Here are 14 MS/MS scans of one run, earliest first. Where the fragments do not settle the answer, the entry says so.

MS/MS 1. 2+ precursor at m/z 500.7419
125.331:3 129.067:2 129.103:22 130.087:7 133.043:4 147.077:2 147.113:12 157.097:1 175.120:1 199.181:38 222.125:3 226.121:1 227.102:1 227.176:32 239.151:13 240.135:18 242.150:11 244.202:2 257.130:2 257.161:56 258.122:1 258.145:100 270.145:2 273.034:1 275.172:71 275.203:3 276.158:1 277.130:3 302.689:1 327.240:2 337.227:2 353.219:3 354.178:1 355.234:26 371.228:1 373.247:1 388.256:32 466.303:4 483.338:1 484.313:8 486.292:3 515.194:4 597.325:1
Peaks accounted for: 147.113: y1+; 276.158: y2+; 486.292: y4+; 226.121: b2+; 515.194: b4+; 129.103: y1-H2O+; 130.087: y1-NH3+; 258.145: y2-H2O+; 371.228: y3-H2O+; 597.325: y5-H2O+; 133.043: imm C(cam)
Assignment: D(-18.01)KC(+57.02)EPLEK (tentative); else DKC(+57.02)E(-18.01)PLEK (doubtful); else DKC(+57.02)EPLE(-18.01)K (doubtful)
These differ only in where the modification sits.

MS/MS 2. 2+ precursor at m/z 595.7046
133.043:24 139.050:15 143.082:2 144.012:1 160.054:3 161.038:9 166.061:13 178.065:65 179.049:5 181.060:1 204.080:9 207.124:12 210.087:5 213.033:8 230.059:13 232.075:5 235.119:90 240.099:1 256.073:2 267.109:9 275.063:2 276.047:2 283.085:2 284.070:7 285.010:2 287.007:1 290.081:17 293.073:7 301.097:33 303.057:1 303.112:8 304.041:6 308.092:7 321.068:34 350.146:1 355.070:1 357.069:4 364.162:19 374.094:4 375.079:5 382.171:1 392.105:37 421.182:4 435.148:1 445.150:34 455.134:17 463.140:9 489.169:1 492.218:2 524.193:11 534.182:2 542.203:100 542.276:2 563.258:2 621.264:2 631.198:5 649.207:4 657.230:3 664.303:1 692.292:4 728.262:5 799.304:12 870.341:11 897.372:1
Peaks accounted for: 179.049: y1+; 308.092: y2+; 445.150: y3+; 542.203: y4+; 657.230: y5+; 728.262: y6+; 799.304: y7+; 870.341: y8+; 321.068: b2+; 392.105: b3+; 463.140: b4+; 534.182: b5+; 649.207: b6+; 161.038: y1-H2O+; 290.081: y2-H2O+; 524.193: y4-H2O+; 303.057: b2-H2O+; 374.094: b3-H2O+; 631.198: b6-H2O+; 133.043: a1+; 293.073: a2+; 435.148: a4+; 143.082: AA internal; 204.080: C(+57.02)A-CO internal; 207.124: PH-CO internal; 232.075: C(+57.02)A internal; 235.119: PH internal; 267.109: HE internal; 303.112: C(+57.02)AA internal; 350.146: DPH internal; 364.162: PHE internal; 421.182: ADPH internal
Assignment: C(+57.02)C(+57.02)AAADPHEC(+57.02) (confident)

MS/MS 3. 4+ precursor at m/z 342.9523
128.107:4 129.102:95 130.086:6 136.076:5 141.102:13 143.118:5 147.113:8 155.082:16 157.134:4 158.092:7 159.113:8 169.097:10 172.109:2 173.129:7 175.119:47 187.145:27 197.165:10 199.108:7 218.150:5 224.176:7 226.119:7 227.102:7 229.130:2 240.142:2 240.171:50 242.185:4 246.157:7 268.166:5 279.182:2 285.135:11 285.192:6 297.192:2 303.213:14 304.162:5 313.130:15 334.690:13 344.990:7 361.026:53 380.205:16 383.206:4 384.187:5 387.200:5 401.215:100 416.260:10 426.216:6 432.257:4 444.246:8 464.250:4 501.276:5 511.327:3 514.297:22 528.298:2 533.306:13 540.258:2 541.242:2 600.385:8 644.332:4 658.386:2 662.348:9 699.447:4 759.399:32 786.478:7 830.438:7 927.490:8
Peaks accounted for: 175.119: y1+; 303.213: y2+; 432.257: y3+; 533.306: y4+; 662.348: y5+; 759.399: y6+; 380.205: y6++; 830.438: y7+; 927.490: y8+; 464.250: y8++; 528.298: y9++; 158.092: y1-NH3+; 644.332: y5-H2O+; 173.129: a2+; 297.192: KPA internal
Assignment: VTIKPAPETEKR (confident)

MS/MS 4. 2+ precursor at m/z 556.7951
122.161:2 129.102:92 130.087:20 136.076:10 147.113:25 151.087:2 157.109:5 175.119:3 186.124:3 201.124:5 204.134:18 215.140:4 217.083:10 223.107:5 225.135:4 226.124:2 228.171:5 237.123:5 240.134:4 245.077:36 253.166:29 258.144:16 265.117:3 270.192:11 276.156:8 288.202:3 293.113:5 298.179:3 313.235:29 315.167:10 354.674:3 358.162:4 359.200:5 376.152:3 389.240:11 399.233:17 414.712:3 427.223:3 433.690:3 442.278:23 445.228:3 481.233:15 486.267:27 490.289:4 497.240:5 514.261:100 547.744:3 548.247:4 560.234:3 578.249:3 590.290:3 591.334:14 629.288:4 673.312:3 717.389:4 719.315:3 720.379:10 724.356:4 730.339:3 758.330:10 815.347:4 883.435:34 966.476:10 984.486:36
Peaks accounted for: 147.113: y1+; 276.156: y2+; 389.240: y3+; 490.289: y4+; 591.334: y5+; 720.379: y6+; 883.435: y7+; 984.486: y8+; 724.356: b6+; 966.476: b8+; 129.102: y1-H2O+; 130.087: y1-NH3+; 258.144: y2-H2O+; 445.228: ETTL internal; 136.076: imm Y
Assignment: KTYETTLEK (confident)

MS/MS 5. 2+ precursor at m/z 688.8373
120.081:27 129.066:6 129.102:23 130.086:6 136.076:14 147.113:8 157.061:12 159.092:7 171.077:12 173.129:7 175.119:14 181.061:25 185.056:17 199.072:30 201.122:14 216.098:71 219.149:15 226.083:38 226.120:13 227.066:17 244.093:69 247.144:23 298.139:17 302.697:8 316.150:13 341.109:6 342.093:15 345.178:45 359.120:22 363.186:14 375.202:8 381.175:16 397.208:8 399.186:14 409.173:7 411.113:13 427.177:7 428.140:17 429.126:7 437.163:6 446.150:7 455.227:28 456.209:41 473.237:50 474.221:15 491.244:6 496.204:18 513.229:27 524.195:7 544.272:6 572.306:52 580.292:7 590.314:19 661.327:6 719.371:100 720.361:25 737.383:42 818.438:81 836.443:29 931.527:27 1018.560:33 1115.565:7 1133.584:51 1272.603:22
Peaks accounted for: nothing assigned
Assignment: no peptide assigned

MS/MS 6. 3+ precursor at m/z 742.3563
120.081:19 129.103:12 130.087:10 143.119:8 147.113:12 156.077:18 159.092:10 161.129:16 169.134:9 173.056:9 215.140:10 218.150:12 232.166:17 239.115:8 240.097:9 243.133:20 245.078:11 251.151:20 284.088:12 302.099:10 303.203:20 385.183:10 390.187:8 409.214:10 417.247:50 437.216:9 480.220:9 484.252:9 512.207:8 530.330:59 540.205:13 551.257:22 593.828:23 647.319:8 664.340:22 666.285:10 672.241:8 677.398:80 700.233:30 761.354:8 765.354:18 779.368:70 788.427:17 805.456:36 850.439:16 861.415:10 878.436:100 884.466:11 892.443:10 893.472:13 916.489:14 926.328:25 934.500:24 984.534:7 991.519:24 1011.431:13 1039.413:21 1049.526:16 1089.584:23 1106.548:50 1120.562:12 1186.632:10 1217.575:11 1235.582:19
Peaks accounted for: 147.113: y1+; 218.150: y2+; 893.472: y8+; 1089.584: y10+; 1186.632: y11+; 593.828: y11++; 540.205: b5+; 700.233: b6+; 926.328: b8+; 1039.413: b9+; 129.103: y1-H2O+; 130.087: y1-NH3+; 512.207: a5+; 672.241: a6+; 120.081: imm F
Assignment: SDAEHC(+57.02)PELPPVDNSIFVAK (fairly confident)

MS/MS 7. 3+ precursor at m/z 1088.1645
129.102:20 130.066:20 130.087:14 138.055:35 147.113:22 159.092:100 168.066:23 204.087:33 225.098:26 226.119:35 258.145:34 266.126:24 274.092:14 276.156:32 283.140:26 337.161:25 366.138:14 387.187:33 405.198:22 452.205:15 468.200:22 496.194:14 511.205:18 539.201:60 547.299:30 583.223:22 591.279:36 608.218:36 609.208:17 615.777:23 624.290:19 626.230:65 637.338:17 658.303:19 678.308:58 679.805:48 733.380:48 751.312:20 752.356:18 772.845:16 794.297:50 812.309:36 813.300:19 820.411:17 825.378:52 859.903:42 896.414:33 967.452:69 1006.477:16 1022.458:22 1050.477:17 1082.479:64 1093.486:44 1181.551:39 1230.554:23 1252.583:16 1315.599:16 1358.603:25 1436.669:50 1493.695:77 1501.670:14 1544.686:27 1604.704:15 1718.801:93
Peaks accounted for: 147.113: y1+; 276.156: y2+; 405.198: y3+; 591.279: y4+; 678.308: y5+; 825.378: y6+; 896.414: y7+; 967.452: y8+; 1082.479: y9+; 1181.551: y10+; 1252.583: y11+; 1436.669: y13+; 1493.695: y14+; 1718.801: y16+; 859.903: y16++; 539.201: b4+; 626.230: b5+; 812.309: b6+; 1022.458: b8+; 1093.486: b9+; 1230.554: b10+; 615.777: b10++; 1358.603: b11+; 679.805: b11++; 1544.686: b12+; 772.845: b12++; 129.102: y1-H2O+; 130.087: y1-NH3+; 258.145: y2-H2O+; 130.066: y2-NH3++; 387.187: y3-H2O+; 608.218: b5-H2O+; 794.297: b6-H2O+; 511.205: a4+; 225.098: HS internal; 226.119: PQ internal; 266.126: HQ internal; 283.140: PQG internal; 337.161: AHQ internal; 452.205: HQW internal; 468.200: GWHS internal; 547.299: PIAHQ internal; 733.380: PIAHQW internal; 159.092: imm W
Assignment: (+43.01)-DGWHSWPIAHQWPQGPSAVDAAFSWEEK (fairly confident)

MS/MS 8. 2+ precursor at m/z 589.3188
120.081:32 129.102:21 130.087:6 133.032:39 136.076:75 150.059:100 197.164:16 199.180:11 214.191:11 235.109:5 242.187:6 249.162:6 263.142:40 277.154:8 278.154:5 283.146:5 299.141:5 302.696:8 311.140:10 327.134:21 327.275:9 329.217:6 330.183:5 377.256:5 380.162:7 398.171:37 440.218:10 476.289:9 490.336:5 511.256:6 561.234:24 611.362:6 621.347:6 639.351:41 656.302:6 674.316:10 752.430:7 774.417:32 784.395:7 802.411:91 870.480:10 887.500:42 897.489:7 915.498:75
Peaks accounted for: 150.059: y1+; 263.142: y2+; 242.187: b2+; 329.217: b3+; 476.289: b4+; 639.351: b5+; 802.411: b6+; 915.498: b7+; 897.489: b7-H2O+; 214.191: a2+; 774.417: a6+; 887.500: a7+; 235.109: SF internal; 249.162: YL-CO internal; 277.154: YL internal; 283.146: FY-CO internal; 299.141: YY-CO internal; 311.140: FY internal; 327.134: YY internal; 380.162: SFY-H2O internal; 398.171: SFY internal; 440.218: YYL internal; 511.256: LSFY internal; 561.234: SFYY internal; 120.081: imm F; 136.076: imm Y
Assignment: KLSFYYLIM (confident)

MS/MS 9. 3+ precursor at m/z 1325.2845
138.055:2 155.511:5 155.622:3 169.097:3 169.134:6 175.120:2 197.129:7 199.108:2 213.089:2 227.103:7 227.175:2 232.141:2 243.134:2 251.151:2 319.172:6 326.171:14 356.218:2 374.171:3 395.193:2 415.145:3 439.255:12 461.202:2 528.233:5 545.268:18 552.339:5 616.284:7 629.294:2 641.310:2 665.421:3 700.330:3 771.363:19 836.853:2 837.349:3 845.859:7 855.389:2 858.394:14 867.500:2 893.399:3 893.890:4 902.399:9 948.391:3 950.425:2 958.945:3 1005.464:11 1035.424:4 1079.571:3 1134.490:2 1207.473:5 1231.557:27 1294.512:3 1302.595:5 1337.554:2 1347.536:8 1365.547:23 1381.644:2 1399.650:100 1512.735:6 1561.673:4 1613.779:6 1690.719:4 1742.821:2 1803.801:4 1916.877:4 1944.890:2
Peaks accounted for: 175.120: y1+; 232.141: y2+; 319.172: y3+; 545.268: y5+; 771.363: y7+; 858.394: y8+; 1005.464: y9+; 1231.557: y11+; 616.284: y11++; 1302.595: y12+; 1399.650: y13+; 700.330: y13++; 1512.735: y14+; 1613.779: y15+; 1742.821: y16+; 1944.890: y18+; 251.151: b2+; 948.391: b8+; 1035.424: b9+; 1207.473: b11+; 1294.512: b12+; 1365.547: b13+; 1561.673: b15+; 1690.719: b16+; 845.859: b16++; 1803.801: b17+; 902.399: b17++; 1916.877: b18+; 958.945: b18++; 1381.644: y13-H2O+; 1347.536: b13-H2O+; 836.853: b16-H2O++; 837.349: b16-NH3++; 893.399: b17-H2O++; 893.890: b17-NH3++; 950.425: b18-NH3++; 1337.554: a13+; 169.097: AP internal; 169.134: PV-CO internal; 197.129: PV internal; 199.108: PE-CO internal; 227.103: PE internal; 227.175: LI internal; 243.134: EL internal; 326.171: PVE internal; 356.218: ELI internal; 374.171: PEF internal; 395.193: PAPE internal; 439.255: PVEL internal; 461.202: PEFS internal; 552.339: PVELI internal; 629.294: PAPEFS internal; 665.421: PVELIL internal
Assignment: LHDNQN(-17.03)GWSGDSAPVELILSDETLPAPEFSPEPESGR (doubtful); else LHDN(-17.03)QNGWSGDSAPVELILSDETLPAPEFSPEPESGR (doubtful); else LHDNQ(-17.03)NGWSGDSAPVELILSDETLPAPEFSPEPESGR (doubtful)
These differ only in where the modification sits.

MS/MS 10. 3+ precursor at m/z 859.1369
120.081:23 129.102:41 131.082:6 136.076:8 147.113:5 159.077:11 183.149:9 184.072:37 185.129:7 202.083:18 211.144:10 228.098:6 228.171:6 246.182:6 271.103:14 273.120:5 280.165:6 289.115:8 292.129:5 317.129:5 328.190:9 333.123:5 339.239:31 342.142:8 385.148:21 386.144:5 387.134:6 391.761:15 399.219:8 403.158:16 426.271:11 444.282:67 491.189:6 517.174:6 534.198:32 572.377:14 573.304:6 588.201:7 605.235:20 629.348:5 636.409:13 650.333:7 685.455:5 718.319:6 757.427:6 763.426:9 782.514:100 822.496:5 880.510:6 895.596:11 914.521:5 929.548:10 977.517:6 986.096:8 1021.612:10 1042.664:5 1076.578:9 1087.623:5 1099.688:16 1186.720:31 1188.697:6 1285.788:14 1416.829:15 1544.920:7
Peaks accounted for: 147.113: y1+; 246.182: y2+; 444.282: y4+; 572.377: y5+; 685.455: y6+; 782.514: y7+; 391.761: y7++; 895.596: y8+; 1042.664: y9+; 1099.688: y10+; 1186.720: y11+; 1285.788: y12+; 1416.829: y13+; 1544.920: y14+; 822.496: y15++; 929.548: y17++; 986.096: y18++; 1021.612: y19++; 202.083: b2+; 289.115: b3+; 403.158: b4+; 534.198: b5+; 605.235: b6+; 718.319: b7+; 129.102: y1-H2O+; 228.171: y2-H2O+; 426.271: y4-H2O+; 184.072: b2-H2O+; 271.103: b3-H2O+; 385.148: b4-H2O+; 517.174: b5-NH3+; 131.082: AS-CO internal; 159.077: AS internal; 183.149: IP-CO internal; 185.129: AI internal; 211.144: IP internal; 273.120: ASN internal; 292.129: SGF internal; 317.129: NMA internal; 333.123: SNM internal; 339.239: PLK internal; 636.409: PLKPTV internal; 120.081: imm F
Assignment: (+43.01)-SASNMAIVDVKMVSGFIPLKPTVK (fairly confident)

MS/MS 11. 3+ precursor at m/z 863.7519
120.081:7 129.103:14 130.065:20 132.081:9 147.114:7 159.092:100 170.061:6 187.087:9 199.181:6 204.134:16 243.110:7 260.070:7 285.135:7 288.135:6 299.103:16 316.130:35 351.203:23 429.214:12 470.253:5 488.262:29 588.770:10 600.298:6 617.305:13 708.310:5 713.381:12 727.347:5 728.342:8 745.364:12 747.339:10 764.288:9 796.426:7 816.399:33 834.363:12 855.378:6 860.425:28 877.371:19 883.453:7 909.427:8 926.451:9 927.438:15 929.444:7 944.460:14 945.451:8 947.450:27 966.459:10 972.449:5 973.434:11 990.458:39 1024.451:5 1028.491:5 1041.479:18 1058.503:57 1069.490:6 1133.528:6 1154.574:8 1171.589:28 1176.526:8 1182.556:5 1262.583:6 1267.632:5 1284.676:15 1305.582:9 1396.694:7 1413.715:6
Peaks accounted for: 147.114: y1+; 204.134: y2+; 351.203: y3+; 488.262: y4+; 617.305: y5+; 745.364: y6+; 816.399: y7+; 944.460: y8+; 1058.503: y9+; 1171.589: y10+; 1284.676: y11+; 1413.715: y12+; 764.288: b7+; 877.371: b8+; 990.458: b9+; 588.770: b10++; 1305.582: b11+; 129.103: y1-H2O+; 470.253: y4-H2O+; 727.347: y6-H2O+; 728.342: y6-NH3+; 926.451: y8-H2O+; 927.438: y8-NH3+; 1041.479: y9-NH3+; 1396.694: y12-NH3+; 260.070: b2-H2O+; 316.130: b6-H2O++; 972.449: b9-H2O+; 973.434: b9-NH3+; 243.110: NQ internal; 285.135: HF internal; 429.214: IWE internal; 120.081: imm F; 159.092: imm W
Assignment: (+43.01)-SM(+15.99)GGKEDLIWELLNQAQEHFGK (fairly confident)

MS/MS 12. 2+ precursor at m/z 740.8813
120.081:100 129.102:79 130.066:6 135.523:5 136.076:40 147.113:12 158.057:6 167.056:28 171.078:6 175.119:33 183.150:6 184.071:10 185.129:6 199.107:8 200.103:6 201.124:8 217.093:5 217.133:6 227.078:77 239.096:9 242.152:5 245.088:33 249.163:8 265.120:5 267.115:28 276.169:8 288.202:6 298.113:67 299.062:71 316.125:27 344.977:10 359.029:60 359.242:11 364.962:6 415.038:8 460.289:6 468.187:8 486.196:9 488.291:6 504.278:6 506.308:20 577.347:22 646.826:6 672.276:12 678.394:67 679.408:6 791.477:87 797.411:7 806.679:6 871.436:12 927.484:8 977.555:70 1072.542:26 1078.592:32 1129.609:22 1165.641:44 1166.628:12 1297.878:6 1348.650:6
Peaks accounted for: 175.119: y1+; 288.202: y2+; 359.242: y3+; 506.308: y4+; 577.347: y5+; 678.394: y6+; 791.477: y7+; 977.555: y8+; 1078.592: y9+; 1165.641: y10+; 158.057: b2+; 245.088: b3+; 316.125: b4+; 227.078: b3-H2O+; 298.113: b4-H2O+; 486.196: b6-H2O+; 672.276: b7-H2O+; 217.093: a3+; 185.129: AL internal; 120.081: imm F
Assignment: (+43.01)-GGSASTWLTAFALR (fairly confident)

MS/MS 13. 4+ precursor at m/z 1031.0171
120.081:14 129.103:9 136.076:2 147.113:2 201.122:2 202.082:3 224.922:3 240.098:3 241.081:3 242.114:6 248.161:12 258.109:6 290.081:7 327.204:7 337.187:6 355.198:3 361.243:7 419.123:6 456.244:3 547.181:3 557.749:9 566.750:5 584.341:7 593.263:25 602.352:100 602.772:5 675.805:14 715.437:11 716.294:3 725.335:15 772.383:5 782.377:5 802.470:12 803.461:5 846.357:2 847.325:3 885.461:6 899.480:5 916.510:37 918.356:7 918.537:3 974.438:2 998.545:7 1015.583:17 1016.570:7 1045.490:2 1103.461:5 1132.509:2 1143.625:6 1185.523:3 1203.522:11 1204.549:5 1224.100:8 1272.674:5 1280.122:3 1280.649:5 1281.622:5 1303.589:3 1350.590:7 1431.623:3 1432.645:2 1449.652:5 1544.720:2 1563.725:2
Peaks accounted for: 147.113: y1+; 248.161: y2+; 361.243: y3+; 602.352: y6+; 715.437: y7+; 802.470: y8+; 916.510: y9+; 1015.583: y10+; 1143.625: y11+; 1272.674: y12+; 716.294: b6+; 847.325: b7+; 918.356: b8+; 1132.509: b10+; 566.750: b10++; 1203.522: b11+; 1350.590: b12+; 675.805: b12++; 1449.652: b13+; 725.335: b13++; 1224.100: b22++; 1280.649: b23++; 129.103: y1-H2O+; 584.341: y6-H2O+; 899.480: y9-NH3+; 998.545: y10-NH3+; 772.383: y14-H2O++; 557.749: b10-H2O++; 1185.523: b11-H2O+; 593.263: b11-H2O++; 1432.645: b13-NH3+; 1544.720: b14-H2O+; 202.082: a2+; 201.122: IS internal; 240.098: QE-H2O internal; 242.114: PGS internal; 258.109: QE internal; 290.081: C(+57.02)E internal; 355.198: SLPG internal; 419.123: C(+57.02)EE internal; 456.244: PGSIT internal; 547.181: C(+57.02)EEQ internal; 120.081: imm F
Assignment: N(+0.98)NNEKDMALTAFVLISLQEAKDIC(+57.02)EEQVNSLPGSITK (tentative); else NN(+0.98)NEKDMALTAFVLISLQEAKDIC(+57.02)EEQVNSLPGSITK (doubtful); else NNN(+0.98)EKDMALTAFVLISLQEAKDIC(+57.02)EEQVNSLPGSITK (doubtful)
These differ only in where the modification sits.

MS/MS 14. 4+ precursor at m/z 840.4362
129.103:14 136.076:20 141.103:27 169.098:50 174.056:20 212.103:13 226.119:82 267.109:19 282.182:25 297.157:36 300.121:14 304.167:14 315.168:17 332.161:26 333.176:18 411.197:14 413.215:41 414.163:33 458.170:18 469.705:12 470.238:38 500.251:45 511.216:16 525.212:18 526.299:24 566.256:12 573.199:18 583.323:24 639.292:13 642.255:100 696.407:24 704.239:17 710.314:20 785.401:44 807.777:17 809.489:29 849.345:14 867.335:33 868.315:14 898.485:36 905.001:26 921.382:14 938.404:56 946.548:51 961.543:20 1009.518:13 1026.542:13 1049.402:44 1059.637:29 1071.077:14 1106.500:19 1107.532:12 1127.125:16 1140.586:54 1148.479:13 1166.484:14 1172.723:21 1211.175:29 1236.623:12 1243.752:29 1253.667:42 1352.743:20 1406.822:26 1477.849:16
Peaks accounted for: 333.176: y3+; 470.238: y4+; 583.323: y5+; 696.407: y6+; 809.489: y7+; 946.548: y8+; 1059.637: y9+; 1172.723: y10+; 1243.752: y11+; 1406.822: y12+; 1477.849: y13+; 905.001: y16++; 961.543: y17++; 1127.125: y19++; 1211.175: y21++; 807.777: y21+++; 212.103: b2+; 414.163: b4+; 511.216: b5+; 642.255: b6+; 938.404: b9+; 1106.500: b11+; 1009.518: b27+++; 129.103: y1-H2O+; 315.168: y3-H2O+; 849.345: b8-H2O+; 921.382: b9-NH3+; 141.103: AP-CO internal; 169.098: AP internal; 226.119: PQ internal; 267.109: HE internal; 282.182: PAL internal; 297.157: PQA internal; 300.121: PSD internal; 304.167: LW(+31.99)-CO internal; 332.161: LW(+31.99) internal; 500.251: PALW(+31.99) internal; 136.076: imm Y
Assignment: NPSDPMPQAPALW(+31.99)IETTAYALLHLLLHEGK (fairly confident)

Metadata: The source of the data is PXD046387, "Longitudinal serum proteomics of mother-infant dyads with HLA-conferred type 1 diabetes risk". Sampled organism(s): Homo sapiens. Serum proteomes were profiled longitudinally in mother-infant dyads with HLA-conferred type 1 diabetes susceptibility, where infants were weaned to extensively hydrolyzed or regular infant formula. Maternal samples were taken in pregnancy, at delivery and postpartum, and infant samples from cord blood onward, to study feeding effects, dyad correlations and perinatal and age-related changes. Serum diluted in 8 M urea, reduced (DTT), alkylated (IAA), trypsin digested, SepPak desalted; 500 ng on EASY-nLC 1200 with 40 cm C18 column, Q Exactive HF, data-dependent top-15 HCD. Recorded for this sample: material: serum; clinical group: HLA-conferred type 1 diabetes risk. The peptides result from digestion with trypsin. The instrument in this experiment was Q Exactive HF; ions were fragmented by HCD.